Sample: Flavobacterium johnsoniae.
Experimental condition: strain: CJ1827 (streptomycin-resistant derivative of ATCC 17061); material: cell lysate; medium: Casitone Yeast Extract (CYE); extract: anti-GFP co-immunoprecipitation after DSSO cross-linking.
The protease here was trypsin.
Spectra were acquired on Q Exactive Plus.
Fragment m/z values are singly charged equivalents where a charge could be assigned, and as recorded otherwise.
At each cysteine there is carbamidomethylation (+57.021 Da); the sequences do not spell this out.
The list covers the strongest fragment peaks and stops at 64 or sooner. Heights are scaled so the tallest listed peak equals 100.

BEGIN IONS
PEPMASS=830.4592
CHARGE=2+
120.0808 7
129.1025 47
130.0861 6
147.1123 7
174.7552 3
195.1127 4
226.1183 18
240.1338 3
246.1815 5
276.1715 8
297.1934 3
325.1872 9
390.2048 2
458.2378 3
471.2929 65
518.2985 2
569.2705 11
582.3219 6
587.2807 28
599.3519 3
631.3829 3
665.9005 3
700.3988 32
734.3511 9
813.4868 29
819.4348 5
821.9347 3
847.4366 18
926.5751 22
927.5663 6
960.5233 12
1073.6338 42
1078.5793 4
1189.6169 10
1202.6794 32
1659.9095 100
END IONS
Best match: (-17.03)-QAFKEFLITQPQVK, 99%
Molecular formula: C79H122N18O21 | Mass error: +0.4 ppm | Share of listed intensity explained: 95% | Bond coverage: 10 of 13 | Protein's organism: Flavobacterium johnsoniae | Neutral mass: 1658.904 Da | Residues the ladder does not order: Q1-F3, P11-Q12
Fragment ions: y(1) 147.1123, y(2) 246.1815, y(4) 471.2929, y(5) 599.3519, y(6) 700.3988, y(7) 813.4868, y(8) 926.5751, y(9) 1073.6338, y(10) 1202.6794, y(11) 2+ 665.9005, b(4) 458.2378, b(5) 587.2807, b(6) 734.3511, b(7) 847.4366, b(8) 960.5233, b(10) 1189.6169, y(1)-H2O 129.1025, y(1)-NH3 130.0861, y(5)-NH3 582.3219, b(5)-H2O 569.2705, precursor-NH3 2+ 821.9347, precursor 1659.9095, internal QP 226.1183, internal FK 276.1715, internal PQV 325.1872, internal EFL 390.2048, internal KEFL 518.2985, imm. F 120.0808